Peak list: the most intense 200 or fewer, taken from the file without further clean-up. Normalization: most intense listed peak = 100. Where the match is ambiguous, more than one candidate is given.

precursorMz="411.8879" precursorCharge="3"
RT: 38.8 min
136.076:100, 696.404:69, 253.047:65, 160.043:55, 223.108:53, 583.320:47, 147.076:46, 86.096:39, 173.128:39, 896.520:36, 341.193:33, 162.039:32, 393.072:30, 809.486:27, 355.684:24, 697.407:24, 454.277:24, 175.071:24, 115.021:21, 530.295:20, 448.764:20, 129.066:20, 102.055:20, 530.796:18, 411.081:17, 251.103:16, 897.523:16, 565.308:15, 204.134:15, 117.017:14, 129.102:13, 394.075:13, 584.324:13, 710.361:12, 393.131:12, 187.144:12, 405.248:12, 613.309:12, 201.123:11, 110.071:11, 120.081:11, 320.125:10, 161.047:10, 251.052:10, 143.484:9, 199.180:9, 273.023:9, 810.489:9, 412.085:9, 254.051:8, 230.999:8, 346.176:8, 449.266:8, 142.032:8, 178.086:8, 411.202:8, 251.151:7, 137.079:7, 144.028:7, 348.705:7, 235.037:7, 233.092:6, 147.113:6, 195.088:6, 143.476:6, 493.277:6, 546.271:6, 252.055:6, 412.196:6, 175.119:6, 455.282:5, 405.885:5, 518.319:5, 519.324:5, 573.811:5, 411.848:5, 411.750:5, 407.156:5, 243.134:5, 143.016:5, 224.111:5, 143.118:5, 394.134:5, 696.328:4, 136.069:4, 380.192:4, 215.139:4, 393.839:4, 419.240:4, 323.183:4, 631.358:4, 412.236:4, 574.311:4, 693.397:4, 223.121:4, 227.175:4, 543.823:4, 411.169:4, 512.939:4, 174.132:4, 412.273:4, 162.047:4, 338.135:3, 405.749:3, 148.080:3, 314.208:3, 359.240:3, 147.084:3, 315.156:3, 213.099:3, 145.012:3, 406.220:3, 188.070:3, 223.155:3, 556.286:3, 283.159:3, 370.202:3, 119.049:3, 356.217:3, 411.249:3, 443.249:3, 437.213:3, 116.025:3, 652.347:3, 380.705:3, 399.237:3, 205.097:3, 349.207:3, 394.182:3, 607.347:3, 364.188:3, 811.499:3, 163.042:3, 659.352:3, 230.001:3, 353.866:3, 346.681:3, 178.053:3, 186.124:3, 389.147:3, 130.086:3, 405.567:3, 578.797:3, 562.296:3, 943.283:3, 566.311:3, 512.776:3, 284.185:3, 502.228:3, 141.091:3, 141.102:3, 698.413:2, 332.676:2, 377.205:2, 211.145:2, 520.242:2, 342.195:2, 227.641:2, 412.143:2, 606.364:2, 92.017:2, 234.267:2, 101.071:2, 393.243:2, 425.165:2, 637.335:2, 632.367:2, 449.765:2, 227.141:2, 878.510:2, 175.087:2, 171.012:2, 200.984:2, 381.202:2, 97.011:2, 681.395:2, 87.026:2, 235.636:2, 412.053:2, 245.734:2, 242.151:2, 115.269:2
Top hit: SSYSLLELHGK
Match confidence: 99%
Calculated monoisotopic mass: 1232.6401 Da
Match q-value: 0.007
Neutral mass: 1232.642 Da
Termini: one end was not made by the enzyme
Order taken from the database: none
Annotated peaks:
| m/z | ion |
|---|---|
| 86.096 | L/I immonium |
| 102.055 | E immonium |
| 110.071 | H immonium |
| 129.102 | y1-H2O |
| 130.086 | y1-NH3 |
| 136.076 | Y immonium |
| 137.079 | Y immonium M+1 |
| 147.076 | a2 |
| 147.113 | y1 |
| 148.080 | a2 M+1 |
| 173.128 | internal SL-CO |
| 174.132 | internal SL-CO M+1 |
| 175.071 | b2 |
| 186.124 | y2-H2O |
| 195.088 | internal HG |
| 199.180 | internal LL-CO |
| 201.123 | internal SL |
| 204.134 | y2 |
| 215.139 | internal LE-CO |
| 223.108 | internal SY-CO |
| 223.155 | internal LH-CO |
| 224.111 | internal SY-CO M+1 |
| 227.175 | internal LL |
| 227.641 | y4++ |
| 233.092 | internal SY-H2O |
| 243.134 | internal LE |
| 251.103 | internal SY |
| 251.151 | internal LH |
| 283.159 | y5-H2O++ |
| 314.208 | internal SLL |
| 320.125 | b3-H2O |
| 323.183 | y3-H2O |
| 338.135 | b3 |
| 341.193 | y3 |
| 342.195 | y3 M+1 |
| 346.176 | internal YSL-H2O |
| 348.705 | y6++ |
| 349.207 | y6++ M+1 |
| 353.866 | y9+++ |
| 356.217 | internal LLE |
| 364.188 | internal YSL |
| 380.192 | internal ELH |
| 405.248 | y7++ |
| 405.749 | y7++ M+1 |
| 405.885 | parent-H2O+++ |
| 406.220 | parent-H2O+++ M+1 |
| 407.156 | b4-H2O |
| 425.165 | b4 |
| 437.213 | internal ELHG |
| 443.249 | internal SLLE |
| 448.764 | y8++ |
| 449.266 | y8++ M+1 |
| 449.765 | y8++ M+2 |
| 454.277 | y4 |
| 455.282 | y4 M+1 |
| 493.277 | internal LELH |
| 520.242 | b5-H2O |
| 530.295 | y9++ |
| 530.796 | y9++ M+1 |
| 565.308 | y5-H2O |
| 566.311 | y5-H2O M+1 |
| 573.811 | y10++ |
| 574.311 | y10++ M+1 |
| 583.320 | y5 |
| 584.324 | y5 M+1 |
| 696.404 | y6 |
| 697.407 | y6 M+1 |
| 698.413 | y6 M+2 |
| 809.486 | y7 |
| 810.489 | y7 M+1 |
| 811.499 | y7 M+2 |
| 878.510 | y8-H2O |
| 896.520 | y8 |
| 897.523 | y8 M+1 |

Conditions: The origin of the sample is Caenorhabditis elegans. Sample conditions: treatment: BS3 cross-linking; dose: 0.5 mM BS3; extract: in-gel trypsin digest of cross-linked bands. The digestion used trypsin. Data were collected on Orbitrap Ascend.